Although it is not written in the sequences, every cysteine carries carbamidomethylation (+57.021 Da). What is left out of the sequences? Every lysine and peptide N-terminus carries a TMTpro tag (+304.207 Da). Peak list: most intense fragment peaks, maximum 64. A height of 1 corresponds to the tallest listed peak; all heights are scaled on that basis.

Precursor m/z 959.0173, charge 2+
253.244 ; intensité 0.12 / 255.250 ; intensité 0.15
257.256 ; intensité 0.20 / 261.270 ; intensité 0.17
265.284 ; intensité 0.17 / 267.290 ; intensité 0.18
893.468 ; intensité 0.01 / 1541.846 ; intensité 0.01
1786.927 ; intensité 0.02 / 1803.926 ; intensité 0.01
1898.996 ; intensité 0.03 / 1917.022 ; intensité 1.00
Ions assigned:
1917.022 → precursor
1541.846 → b(9)
893.468 → b(11)++
Proposed sequence: CASSTGQLKEDL
Confidence in the match: possible, 60%
Measured neutral mass: 1916.020 Da

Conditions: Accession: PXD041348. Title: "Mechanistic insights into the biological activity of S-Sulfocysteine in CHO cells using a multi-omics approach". The sample was prepared from Cricetulus griseus. Conditions of this sample: run type: fraction series; strain: CHO-K1 GS; material: cells; extract: tryptic peptides, high pH reversed-phase fraction; fraction: fraction 2. Digest: trypsin. Spectra from timsTOF Pro.